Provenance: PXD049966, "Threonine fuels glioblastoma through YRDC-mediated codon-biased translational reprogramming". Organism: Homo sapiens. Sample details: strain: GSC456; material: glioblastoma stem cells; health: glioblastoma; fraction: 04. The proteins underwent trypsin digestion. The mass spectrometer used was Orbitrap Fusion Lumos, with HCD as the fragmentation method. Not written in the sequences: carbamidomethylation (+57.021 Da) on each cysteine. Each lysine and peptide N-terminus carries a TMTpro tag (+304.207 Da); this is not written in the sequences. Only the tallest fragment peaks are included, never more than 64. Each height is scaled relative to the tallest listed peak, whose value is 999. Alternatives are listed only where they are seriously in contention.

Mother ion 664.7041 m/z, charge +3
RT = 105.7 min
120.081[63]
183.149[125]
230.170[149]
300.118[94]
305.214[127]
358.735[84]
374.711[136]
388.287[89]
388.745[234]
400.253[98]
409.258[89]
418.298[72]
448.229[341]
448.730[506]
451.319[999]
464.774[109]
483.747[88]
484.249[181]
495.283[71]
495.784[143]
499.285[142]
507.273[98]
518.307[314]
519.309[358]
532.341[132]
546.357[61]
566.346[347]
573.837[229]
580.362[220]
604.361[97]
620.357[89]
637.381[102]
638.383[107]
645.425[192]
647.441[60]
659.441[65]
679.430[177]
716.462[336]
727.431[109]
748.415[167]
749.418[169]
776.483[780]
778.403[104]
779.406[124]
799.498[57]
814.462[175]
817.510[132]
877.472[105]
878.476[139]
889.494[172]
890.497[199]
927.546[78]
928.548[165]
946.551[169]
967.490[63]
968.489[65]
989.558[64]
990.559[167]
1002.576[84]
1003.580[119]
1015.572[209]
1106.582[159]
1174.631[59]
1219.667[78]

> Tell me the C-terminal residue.
That is lysine (K).

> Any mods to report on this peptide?
Yes, report oxidation on M5.

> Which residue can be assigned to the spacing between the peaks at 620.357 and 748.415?
Gap: 128.058 | Match: glutamine (Q) | Residue mass: 128.059

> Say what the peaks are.
451.319 y1 +K, 580.362 y2 +E, 727.431 y3 +F, 814.462 y4 +S, 927.546 y5 +L, 507.273 b2 +SD, 620.357 b3 +L, 748.415 b4 +Q, 120.081 F immonium, 305.214 whole tag

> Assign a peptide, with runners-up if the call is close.
SDLQM[Oxidation]AVLSFEK (very strong, 99%)